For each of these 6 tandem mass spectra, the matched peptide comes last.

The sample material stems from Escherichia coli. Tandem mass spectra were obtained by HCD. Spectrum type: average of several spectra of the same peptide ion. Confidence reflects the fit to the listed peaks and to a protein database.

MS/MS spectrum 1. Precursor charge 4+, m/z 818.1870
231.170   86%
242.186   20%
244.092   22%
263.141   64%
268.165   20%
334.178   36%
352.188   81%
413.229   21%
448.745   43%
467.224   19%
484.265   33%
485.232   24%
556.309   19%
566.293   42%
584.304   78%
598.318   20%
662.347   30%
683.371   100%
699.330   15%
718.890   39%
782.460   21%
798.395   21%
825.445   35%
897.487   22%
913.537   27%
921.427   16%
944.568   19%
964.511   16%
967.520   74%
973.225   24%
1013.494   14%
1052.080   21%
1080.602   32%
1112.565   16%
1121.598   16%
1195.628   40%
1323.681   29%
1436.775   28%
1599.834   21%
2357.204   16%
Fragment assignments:
mz,ion
231.170,y2
242.186,LK internal
244.092,DQ internal
268.165,b3-H2O
413.229,b8++
448.745,b9++
484.265,b10++
485.232,PKDGS internal
584.304,PKDGSV internal
598.318,b12++
662.347,b13++
718.890,b14++
825.445,b8
913.537,y9
964.511,b18++
967.520,b10
1080.602,b11
1121.598,b21++
1195.628,b12
1323.681,b13
1436.775,b14
1599.834,b15
2357.204,b22
Ranked matches: {"ATLKPEGQAALDQLYSQLSNLDPKDGSVVVL": "90%"}
Formula: C144H237N37O49 | Protein's organism: Escherichia coli

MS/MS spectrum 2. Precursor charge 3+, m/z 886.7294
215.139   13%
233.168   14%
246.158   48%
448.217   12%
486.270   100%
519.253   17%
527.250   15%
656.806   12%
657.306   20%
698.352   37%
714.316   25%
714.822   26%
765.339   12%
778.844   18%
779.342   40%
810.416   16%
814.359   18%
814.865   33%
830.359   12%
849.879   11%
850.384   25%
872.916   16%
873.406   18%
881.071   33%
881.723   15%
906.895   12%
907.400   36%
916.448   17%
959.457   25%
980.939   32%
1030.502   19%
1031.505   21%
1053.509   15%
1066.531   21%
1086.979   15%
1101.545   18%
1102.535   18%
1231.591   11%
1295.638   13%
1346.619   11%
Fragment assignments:
mz,ion
486.270,y4
527.250,b9++
656.806,b11++
698.352,y6
714.316,b12++
714.822,b12++ 13C
778.844,b13++
814.359,b14++
814.865,b14++ 13C
849.879,b15++
881.071,precursor-NH3+++
907.400,b16++
916.448,b8
980.939,b17++
1031.505,y9
1053.509,b9
1086.979,b19++
1102.535,y10
1231.591,y11
1346.619,y12
Ranked matches: {"DEVDRTVTHMQDEAAN[Deamidated]FPDPVDR": "90%"}
Formula: C110H168N32O43S | Protein's organism: Escherichia coli

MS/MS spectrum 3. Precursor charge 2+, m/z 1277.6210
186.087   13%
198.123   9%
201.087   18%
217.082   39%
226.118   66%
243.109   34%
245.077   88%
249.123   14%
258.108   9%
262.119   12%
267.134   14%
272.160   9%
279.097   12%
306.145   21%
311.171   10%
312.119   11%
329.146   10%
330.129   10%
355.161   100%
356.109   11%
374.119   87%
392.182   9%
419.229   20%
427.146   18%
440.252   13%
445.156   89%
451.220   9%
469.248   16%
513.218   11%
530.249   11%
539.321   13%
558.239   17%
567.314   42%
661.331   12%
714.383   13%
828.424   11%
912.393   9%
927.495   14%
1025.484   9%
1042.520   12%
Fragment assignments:
mz,ion
186.087,GQ internal
198.123,PQ-CO internal
201.087,EA internal
217.082,a2
226.118,PQ internal
243.109,GGQ internal
245.077,b2
249.123,y2-H2O
258.108,QE internal
262.119,FN internal
267.134,y2
272.160,IGT internal
279.097,DY internal
306.145,y3-H2O
312.119,EEA-H2O internal
329.146,NVD internal
330.129,EEA internal
355.161,PQE internal
356.109,b3-H2O
374.119,b3
392.182,DYL internal
419.229,y4-H2O
427.146,b4-H2O
445.156,b4
530.249,a5
558.239,b5
567.314,PQELV internal
661.331,y7-H2O
714.383,PQELVF internal
912.393,b8
1025.484,b9
Ranked matches: {"DEEALPQELVFNVDYLGGQIGTF": "90%"}
Formula: C116H172N26O39

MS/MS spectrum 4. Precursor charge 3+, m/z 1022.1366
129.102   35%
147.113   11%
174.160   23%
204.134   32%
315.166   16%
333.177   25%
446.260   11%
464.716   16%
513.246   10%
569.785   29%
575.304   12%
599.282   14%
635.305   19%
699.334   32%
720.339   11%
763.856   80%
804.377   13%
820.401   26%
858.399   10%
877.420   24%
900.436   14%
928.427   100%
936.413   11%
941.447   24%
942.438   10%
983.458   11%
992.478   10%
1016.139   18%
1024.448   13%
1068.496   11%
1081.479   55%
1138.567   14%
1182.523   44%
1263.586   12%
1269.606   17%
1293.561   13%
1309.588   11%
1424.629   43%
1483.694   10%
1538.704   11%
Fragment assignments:
mz,ion
129.102,y1-H2O
147.113,y1
204.134,y2
315.166,y3-H2O
333.177,y3
446.260,y4
464.716,b8++
513.246,b9++
569.785,b10++
575.304,y5
599.282,PLMQE internal
635.305,b11++
699.334,b12++
720.339,b6
763.856,b13++
804.377,y7
820.401,b14++
900.436,a8
928.427,b8
983.458,b17-H2O++
992.478,b17++
1016.139,precursor-H2O+++
1024.448,y9
1081.479,y10
1138.567,b10
1182.523,y11
1269.606,b11
1293.561,y12-NH3
1538.704,y14
Ranked matches: {"AYVDRDHAPLMQEIN[Deamidated]QTGGYNDEIEGK": "95%"}
Formula: C130H198N36O48S | Protein's organism: Escherichia coli

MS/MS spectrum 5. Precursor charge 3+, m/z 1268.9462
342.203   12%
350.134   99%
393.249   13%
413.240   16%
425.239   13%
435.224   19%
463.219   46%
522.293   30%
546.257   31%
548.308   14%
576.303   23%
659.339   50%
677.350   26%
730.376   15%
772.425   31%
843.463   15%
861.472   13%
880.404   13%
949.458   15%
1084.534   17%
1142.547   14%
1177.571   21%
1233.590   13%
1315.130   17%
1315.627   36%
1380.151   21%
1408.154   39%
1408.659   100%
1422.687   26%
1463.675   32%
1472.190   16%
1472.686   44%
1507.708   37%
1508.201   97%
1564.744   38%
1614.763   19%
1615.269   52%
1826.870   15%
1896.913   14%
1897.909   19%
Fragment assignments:
mz,ion
342.203,DLL internal
350.134,b3
393.249,y3
435.224,a4
463.219,b4
522.293,y4
548.308,a5
576.303,b5
659.339,b6-H2O
677.350,b6
772.425,b7-H2O
843.463,b8-H2O
861.472,b8
949.458,y17++
1142.547,y21++
1315.627,y24++
1380.151,y25++
1408.659,y26++
1463.675,y27-H2O++
1472.686,y27++
1508.201,y28++
1564.744,y29++
1615.269,y30++
1826.870,y16
1897.909,y17
Ranked matches: {"AYDLLTLAQGEFQADTAVAGLQAAYARDEN[Deamidated]DEFVK": "85%"}
Formula: C168H254N42O59 | Protein's organism: Escherichia coli

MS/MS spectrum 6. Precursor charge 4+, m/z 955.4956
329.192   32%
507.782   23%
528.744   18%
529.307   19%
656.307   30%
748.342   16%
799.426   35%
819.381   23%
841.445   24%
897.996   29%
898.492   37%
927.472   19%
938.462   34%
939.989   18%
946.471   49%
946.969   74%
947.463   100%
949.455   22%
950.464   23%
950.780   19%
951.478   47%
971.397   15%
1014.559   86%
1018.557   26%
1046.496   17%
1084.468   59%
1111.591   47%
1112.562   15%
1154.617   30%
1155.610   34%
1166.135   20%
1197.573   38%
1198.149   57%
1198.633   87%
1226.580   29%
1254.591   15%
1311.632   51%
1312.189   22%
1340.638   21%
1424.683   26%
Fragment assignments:
mz,ion
329.192,y3
507.782,y10++
529.307,y5
656.307,b14++
799.426,y8-NH3
819.381,b18-H2O++
841.445,y16++
897.996,y17++
898.492,y17++ 13C
947.463,b20-H2O++
971.397,b10
1014.559,y10
1018.557,y19++
1084.468,b11
1154.617,y22++
1166.135,y23-CH4SO++
1197.573,b12
1198.149,y23++
1198.633,y23++ 13C
1226.580,a13
1254.591,b13
1311.632,b14
1424.683,b15
Ranked matches: {"DGFQSNHAGGILGGISSGQQIIAHM[Oxidation]ALKPTSSITVPGR": "90%"}
Formula: C164H268N50O53S | Protein's organism: Escherichia coli